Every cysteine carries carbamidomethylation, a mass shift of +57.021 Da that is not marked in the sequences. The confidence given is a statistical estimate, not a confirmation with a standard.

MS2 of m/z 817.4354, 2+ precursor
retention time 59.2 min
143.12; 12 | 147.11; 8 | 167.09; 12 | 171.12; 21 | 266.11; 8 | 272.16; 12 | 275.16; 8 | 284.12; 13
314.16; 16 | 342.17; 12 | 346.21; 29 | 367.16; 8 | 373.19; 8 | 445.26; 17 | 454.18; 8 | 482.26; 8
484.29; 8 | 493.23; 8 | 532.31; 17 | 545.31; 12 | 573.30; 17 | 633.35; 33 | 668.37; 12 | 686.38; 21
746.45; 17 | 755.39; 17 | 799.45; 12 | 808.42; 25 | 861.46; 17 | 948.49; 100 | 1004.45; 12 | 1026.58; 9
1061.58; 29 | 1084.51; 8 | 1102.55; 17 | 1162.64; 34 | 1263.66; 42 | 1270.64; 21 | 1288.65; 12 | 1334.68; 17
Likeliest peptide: AVEATTLSDITSVAQK (99%)
Mods: none
Cleavages seen: 11 of 15
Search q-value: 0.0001
Stretches of unproven order: A1-V2, E3-A4, S12-V13, A14-Q15
Fragment annotation: 143.12 (a2), 147.11 (y1), 171.12 (b2), 272.16 (a3), 346.21 (y3), 532.31 (y5), 573.30 (b6), 633.35 (y6), 668.37 (b7-H2O), 686.38 (b7), 746.45 (y7), 755.39 (b8-H2O), 808.42 (precursor-H2O++), 861.46 (y8), 948.49 (y9), 1061.58 (y10), 1102.55 (b11), 1162.64 (y11), 1263.66 (y12), 1270.64 (b13-H2O), 1288.65 (b13)

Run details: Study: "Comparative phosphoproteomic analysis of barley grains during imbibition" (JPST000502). Proteolytic enzyme: trypsin. Measured on TripleTOF 5600.